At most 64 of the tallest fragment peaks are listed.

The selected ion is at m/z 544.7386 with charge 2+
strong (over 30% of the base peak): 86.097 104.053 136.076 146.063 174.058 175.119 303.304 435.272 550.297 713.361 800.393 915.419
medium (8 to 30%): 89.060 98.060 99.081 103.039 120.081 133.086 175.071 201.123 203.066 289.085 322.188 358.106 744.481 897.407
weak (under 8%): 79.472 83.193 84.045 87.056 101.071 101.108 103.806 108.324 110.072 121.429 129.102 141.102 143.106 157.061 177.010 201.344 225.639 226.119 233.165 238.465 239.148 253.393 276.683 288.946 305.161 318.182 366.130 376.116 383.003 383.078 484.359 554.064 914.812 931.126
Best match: [Acetyl]-MDSYDLFR (near certain, 99%)
Mods: acetylation on the N-terminus; Monoisotopic mass: 1087.4644 Da; Mass error: -1.7 ppm; Share of listed intensity explained: 68%; Backbone bonds with an ion: 7 of 7; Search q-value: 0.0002; Source protein: Probable ATP-dependent RNA helicase DDX52 (Ddx52, Q8K301); Taxon: Mus musculus; Measured neutral mass: 1087.463 Da; Residues whose order the peaks leave open: none
Peak labels: y1 175.119 | y2 322.188 | y3 435.272 | y4 550.297 | y5 713.361 | y6 800.393 | y7 915.419 | b1 174.058 | b2 289.085 | b3 376.116 | y2-NH3 305.161 | y7-H2O 897.407 | b3-H2O 358.106 | a1 146.063 | DS-CO internal 175.071 | DS internal 203.066 | DSY internal 366.130 | immonium L/I 86.097 | immonium M 104.053 | immonium F 120.081 | immonium Y 136.076

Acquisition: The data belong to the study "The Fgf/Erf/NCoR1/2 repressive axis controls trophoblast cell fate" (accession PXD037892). Sample from Mus musculus. Conditions of this sample: strain: TSGFP trophoblast stem cell line; material: trophoblast stem cells; genotype: Tbl1x-3xFlag overexpression; treatment: PD0325901; dose: 3 µM; extract: anti-FLAG co-immunoprecipitation of nuclear extract, on-bead digest; method: Q Exactive HF. Proteins were cut into peptides with trypsin. Fragmentation type: HCD.